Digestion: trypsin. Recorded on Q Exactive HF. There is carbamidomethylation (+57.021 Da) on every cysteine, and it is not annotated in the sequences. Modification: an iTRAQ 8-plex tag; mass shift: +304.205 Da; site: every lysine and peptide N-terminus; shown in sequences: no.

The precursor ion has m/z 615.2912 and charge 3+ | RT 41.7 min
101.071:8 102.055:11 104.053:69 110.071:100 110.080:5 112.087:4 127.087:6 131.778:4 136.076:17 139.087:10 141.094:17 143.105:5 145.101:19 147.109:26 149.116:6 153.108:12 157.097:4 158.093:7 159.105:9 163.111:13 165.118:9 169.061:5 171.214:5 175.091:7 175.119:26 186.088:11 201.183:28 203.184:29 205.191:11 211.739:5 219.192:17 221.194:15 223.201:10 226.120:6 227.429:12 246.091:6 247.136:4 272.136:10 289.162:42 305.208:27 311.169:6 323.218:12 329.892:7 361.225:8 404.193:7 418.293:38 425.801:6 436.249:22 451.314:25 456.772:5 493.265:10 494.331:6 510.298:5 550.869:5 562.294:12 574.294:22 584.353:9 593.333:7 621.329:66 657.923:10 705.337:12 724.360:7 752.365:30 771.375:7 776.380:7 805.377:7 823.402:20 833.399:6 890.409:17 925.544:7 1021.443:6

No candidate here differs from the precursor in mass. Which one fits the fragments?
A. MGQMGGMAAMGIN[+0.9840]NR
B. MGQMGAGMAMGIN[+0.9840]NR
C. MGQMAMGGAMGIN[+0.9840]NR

C, namely MGQMAMGGAMGIN[+0.9840]NR.

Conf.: 99%
Identified fragments: 175.12 is y1 +R, 289.16 is y2 +N, 404.19 is y3 +N[+0.9840], 574.29 is y5 +GI, 705.34 is y6 +M, 776.38 is y7 +A, 833.40 is y8 +G, 890.41 is y9 +G, 1021.44 is y10 +M, 436.25 is b1 +M, 621.33 is b3 +GQ, 752.37 is b4 +M, 823.40 is b5 +A, 158.09 is y1-NH3, 272.14 is y2-NH3, 593.33 is a3, 186.09 is int(GGA), 246.09 is int(MGG), 101.07 is immonium Q, 104.05 is immonium M, 112.09 is immonium R-NH3